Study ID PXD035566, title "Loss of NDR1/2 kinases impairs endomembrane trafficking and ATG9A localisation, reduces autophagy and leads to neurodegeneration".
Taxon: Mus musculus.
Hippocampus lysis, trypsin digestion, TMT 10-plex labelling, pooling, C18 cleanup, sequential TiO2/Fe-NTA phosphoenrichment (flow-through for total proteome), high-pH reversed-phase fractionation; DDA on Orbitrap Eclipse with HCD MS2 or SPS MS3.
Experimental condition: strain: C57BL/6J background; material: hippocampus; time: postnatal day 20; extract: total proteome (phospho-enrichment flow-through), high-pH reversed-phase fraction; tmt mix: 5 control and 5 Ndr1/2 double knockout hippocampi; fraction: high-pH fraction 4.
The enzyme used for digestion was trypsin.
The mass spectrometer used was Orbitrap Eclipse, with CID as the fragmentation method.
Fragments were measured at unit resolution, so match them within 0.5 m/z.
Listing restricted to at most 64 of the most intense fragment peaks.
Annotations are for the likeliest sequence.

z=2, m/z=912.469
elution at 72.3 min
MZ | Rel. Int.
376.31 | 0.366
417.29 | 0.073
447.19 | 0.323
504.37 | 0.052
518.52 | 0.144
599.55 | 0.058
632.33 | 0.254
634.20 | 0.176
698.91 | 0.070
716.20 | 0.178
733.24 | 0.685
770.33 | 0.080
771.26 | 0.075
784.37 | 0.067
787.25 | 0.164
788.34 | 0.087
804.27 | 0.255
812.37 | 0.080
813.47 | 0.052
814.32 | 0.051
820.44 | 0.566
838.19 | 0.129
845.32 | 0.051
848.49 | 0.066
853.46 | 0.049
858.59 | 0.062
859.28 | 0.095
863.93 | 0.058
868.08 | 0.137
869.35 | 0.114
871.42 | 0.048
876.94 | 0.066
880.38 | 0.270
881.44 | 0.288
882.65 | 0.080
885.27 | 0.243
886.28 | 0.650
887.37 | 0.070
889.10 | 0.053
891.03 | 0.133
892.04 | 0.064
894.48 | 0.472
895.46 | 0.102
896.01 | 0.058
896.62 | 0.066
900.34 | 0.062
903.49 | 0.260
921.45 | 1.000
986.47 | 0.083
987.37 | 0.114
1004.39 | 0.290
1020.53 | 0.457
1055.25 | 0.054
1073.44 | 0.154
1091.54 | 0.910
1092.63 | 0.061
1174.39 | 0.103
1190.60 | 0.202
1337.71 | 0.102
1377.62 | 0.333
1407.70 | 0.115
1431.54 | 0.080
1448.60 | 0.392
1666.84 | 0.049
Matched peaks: 376.31 is y1 +K[+229.1629], 447.19 is y2 +A, 518.52 is y3 +A, 733.24 is y6 +SGA, 848.49 is y7 +D, 1190.60 is y10 +GRE, 1337.71 is y11 +M[+15.9949], 634.20 is b3 +[+229.1629]-QEM[+15.9949], 1091.54 is b7, 1377.62 is b11, 1448.60 is b12 +A, 1073.44 is b7-18, 1431.54 is b12-17, 903.49 is precursor-18^2, 1092.63 is b7 isotope
Assignment: [+229.1629]-QEM[+15.9949]GREDSGAAAK[+229.1629]
Reliability: very high, 98%
PTMs: a TMT 6/10/11-plex tag on the N-terminus, oxidation on M3 and a TMT 6/10/11-plex tag on K13
Molecular formula: C68[13C]8H128N20[15N]2O27S
Matched intensity: 35%
Bonds covered: 7 of 12
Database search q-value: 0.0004